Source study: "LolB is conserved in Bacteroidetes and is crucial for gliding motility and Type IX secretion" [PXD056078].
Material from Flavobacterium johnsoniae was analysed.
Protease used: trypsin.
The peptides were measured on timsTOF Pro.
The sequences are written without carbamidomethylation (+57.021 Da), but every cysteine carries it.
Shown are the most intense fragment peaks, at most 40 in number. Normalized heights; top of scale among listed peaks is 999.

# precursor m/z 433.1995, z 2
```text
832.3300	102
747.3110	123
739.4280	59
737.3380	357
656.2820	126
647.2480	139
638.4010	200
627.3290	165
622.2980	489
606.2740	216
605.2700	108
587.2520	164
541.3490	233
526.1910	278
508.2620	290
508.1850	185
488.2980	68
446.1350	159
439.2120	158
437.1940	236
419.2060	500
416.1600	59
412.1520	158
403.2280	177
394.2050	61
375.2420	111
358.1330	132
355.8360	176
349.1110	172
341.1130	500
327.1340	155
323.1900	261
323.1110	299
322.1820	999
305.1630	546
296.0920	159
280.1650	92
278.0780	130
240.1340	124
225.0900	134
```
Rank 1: QDNADFR (medium)
Measured neutral mass: 864.384 Da
Interpreted peaks: 322.1820 y2, 622.2980 y5, 358.1330 b3, 305.1630 y2-NH3, 419.2060 y3-H2O, 605.2700 y5-NH3, 341.1130 b3-NH3, 412.1520 b4-NH3, 526.1910 b5-H2O